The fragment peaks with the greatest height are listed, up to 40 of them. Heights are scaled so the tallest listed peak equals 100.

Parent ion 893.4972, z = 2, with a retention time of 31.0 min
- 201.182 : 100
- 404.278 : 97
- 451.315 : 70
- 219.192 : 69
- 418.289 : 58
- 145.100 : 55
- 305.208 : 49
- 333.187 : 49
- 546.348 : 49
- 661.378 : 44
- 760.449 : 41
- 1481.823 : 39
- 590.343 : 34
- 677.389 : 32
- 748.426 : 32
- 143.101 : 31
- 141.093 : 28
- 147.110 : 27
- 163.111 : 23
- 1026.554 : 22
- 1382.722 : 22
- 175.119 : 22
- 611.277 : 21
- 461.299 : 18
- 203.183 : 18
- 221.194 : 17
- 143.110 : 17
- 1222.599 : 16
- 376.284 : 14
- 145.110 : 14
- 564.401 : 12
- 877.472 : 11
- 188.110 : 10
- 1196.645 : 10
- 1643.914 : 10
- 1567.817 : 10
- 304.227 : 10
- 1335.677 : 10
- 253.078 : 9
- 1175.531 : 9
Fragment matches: 376.284: a1+ | 404.278: b1+ | 451.315: y1+ | 461.299: b2+ | 564.401: y2+ | 590.343: b3+ | 661.378: b4+ | 760.449: b5+ | 1026.554: y6+ | 1196.645: y8+ | 1222.599: b9+ | 1335.677: b10+ | 1382.722: y10+
Assignment: [iTRAQ8plex]-VGEAVSTC[Carbamidomethyl]NIK[iTRAQ8plex]
Conf.: 99%
Intensity explained: 33%; Backbone bonds with an ion: 7 of 10; Observed mass: 1784.980 Da; Order not fixed by the main ion series: S6-N9

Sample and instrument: Sampled organism(s): Penaeus vannamei. Conditions of this sample: material: hepatopancreas; treatment: white spot syndrome virus infection; time: 12 h post infection. Proteins were cut into peptides with trypsin. Instrument = Q Exactive HF.